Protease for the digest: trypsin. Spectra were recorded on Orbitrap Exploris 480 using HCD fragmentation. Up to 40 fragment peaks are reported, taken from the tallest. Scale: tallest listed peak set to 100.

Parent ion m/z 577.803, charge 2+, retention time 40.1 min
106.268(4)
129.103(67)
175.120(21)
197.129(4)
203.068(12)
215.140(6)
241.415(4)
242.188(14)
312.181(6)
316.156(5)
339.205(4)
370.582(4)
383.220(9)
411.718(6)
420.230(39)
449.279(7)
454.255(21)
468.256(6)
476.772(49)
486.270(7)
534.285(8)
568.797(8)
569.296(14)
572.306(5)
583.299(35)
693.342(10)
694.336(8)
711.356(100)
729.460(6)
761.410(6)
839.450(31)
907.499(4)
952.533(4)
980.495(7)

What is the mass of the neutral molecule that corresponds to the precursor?
1153.591 Da, which is the difference m/z − 1.00728 multiplied by 2.

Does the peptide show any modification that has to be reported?
No modifications to list.

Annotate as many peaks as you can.
- 175.120: y1
- 312.181: y2
- 383.220: y3
- 454.255: y4
- 583.299: y5
- 711.356: y6
- 839.450: y7
- 420.230: y7++
- 952.533: y8
- 476.772: y8++
- 534.285: y9++
- 203.068: b2
- 316.156: b3
- 572.306: b5
- 980.495: b9
- 693.342: y6-H2O
- 694.336: y6-NH3
- 411.718: y7-NH3++
- 468.256: y8-NH3++
- 568.797: prec-H2O++
- 569.296: prec-NH3++
- 242.188: int. IK

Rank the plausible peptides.
#1 SDIKQEAAHR, probability 0.99

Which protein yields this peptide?
Dissimilatory-type sulfite reductase subunit alpha (dsrA, A0A4P6I528, Solidesulfovibrio carbinolicus), residues 22 to 31.

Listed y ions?
y1, y2, y3, y4, y5, y6, y7, y8 and y9.

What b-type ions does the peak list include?
b2, b3, b5 and b9.

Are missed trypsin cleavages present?
It contains 1, located after K4.